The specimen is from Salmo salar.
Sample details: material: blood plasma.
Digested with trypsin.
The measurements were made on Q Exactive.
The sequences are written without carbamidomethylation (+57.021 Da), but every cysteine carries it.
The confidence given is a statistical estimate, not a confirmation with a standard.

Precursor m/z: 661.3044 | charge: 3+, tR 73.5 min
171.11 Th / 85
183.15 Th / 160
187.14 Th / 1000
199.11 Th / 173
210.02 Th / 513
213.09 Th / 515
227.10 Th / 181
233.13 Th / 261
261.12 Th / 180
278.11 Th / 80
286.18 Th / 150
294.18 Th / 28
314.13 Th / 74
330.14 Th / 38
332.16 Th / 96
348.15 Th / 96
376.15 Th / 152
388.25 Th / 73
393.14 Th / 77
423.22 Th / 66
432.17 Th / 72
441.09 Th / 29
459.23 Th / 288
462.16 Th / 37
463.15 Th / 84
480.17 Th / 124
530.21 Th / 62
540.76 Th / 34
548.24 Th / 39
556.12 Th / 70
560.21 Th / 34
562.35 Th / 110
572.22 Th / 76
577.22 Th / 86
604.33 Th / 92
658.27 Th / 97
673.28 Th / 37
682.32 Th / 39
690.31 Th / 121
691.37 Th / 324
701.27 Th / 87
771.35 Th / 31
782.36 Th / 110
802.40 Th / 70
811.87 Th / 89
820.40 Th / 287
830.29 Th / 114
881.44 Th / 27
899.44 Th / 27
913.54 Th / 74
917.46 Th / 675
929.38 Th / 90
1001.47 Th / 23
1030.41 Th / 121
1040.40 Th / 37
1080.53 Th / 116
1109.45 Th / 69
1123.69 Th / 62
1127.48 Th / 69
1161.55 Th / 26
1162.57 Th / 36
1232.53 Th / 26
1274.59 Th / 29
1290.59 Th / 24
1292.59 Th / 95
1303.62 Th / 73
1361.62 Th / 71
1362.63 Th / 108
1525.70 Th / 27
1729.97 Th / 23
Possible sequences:
1) YNDSPIPDYPESSEQLK (0.99)
Mods: none | Calculated monoisotopic mass: 1980.8953 Da | Cleavages seen: 10 of 16 | Source protein: Plasma protease C1 inhibitor isoform X1 (LOC106609962, A0ABM3F5N5) | Position in protein: 56-72 | Organism: Salmo salar | Measured neutral mass: 1980.891 Da | Stretches of unproven order: Y1-N2, P7-D8, E11-S12, S13-E14, Q15-K17
Interpreted peaks:
278.11: b2
314.13: internal PES
376.15: internal PDY
388.25: y3
393.14: b3
423.22: internal PIPD
432.17: internal SSEQ
459.23: y8++
462.16: b4-H2O
463.15: b4-NH3
480.17: b4
530.21: internal PESSE
540.76: y9++
577.22: b5
604.33: y5
658.27: internal PESSEQ
673.28: b6-NH3
690.31: b6
802.40: y7-H2O
820.40: y7
899.44: y8-H2O
917.46: y8
1274.59: y11-H2O
1292.59: y11